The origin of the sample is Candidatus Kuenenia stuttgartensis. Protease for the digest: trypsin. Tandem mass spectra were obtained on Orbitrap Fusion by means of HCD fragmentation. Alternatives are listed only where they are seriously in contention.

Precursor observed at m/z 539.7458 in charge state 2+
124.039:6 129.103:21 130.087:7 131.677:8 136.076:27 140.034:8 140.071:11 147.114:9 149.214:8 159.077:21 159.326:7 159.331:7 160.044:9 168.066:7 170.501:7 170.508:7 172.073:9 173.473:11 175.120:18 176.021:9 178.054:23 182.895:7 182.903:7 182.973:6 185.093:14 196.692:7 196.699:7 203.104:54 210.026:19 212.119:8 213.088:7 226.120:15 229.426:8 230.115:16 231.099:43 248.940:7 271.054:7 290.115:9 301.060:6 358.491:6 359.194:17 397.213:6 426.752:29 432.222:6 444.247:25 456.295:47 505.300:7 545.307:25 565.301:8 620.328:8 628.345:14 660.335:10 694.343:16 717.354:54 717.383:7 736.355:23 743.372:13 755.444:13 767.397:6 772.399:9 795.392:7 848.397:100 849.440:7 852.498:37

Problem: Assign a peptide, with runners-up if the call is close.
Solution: TEMGDLQER
Probability correct: 0.99

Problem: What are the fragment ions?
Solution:
- 175.120: y1
- 203.104: a2
- 213.088: b2-18
- 231.099: b2
- 432.222: y3
- 545.307: y4
- 660.335: y5
- 717.354: y6
- 848.397: y7

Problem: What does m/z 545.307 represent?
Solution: m/z: 545.307 | Ion: y4 | Description: the last 4 residues (LQER), charge 1+

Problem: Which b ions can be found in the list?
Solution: b2.

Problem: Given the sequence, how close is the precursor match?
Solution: The m/z calculates to 539.7453, so the error is +0.9 ppm.